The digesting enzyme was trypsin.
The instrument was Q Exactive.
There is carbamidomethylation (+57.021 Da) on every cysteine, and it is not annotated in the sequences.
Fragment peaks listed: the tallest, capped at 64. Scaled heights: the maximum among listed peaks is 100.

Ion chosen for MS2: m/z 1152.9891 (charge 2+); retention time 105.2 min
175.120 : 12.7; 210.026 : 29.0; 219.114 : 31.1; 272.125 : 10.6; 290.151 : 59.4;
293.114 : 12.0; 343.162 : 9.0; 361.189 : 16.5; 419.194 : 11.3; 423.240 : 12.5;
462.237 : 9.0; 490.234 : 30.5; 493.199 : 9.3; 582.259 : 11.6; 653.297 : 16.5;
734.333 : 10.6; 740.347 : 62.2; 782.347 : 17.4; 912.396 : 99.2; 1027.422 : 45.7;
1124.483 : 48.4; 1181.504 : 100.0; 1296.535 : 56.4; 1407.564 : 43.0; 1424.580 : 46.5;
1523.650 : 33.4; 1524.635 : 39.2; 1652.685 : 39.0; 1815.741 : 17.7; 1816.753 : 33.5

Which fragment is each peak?
175.120 = y1, 219.114 = b2, 272.125 = int(AAE), 290.151 = b3, 293.114 = int(EY), 343.162 = int(VQD), 361.189 = b4, 419.194 = int(FAAE), 423.240 = y3, 462.237 = a5, 490.234 = b5, 493.199 = int(AEYE), 653.297 = b6, 740.347 = y6, 782.347 = b7, 912.396 = y8, 1027.422 = y9, 1124.483 = b10, 1181.504 = b11, 1296.535 = y12, 1407.564 = y13-NH3, 1424.580 = y13, 1523.650 = y14, 1652.685 = y15, 1815.741 = y16, 1816.753 = y16 isotope

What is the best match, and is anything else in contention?
AFAAEYEVQDGPN[Deamidated]GDGEMFTR
How sure: 0.98

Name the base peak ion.
Ion b11 is the peak at m/z 1181.504: the first 11 residues (AFAAEYEVQDG), charge 1+.

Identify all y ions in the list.
y1, y3, y6, y8, y9, y12, y13, y14, y15 and y16.

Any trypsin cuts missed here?
None.

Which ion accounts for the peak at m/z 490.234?
That peak, m/z 490.234, is b5: the first 5 residues (AFAAE), charge 1+.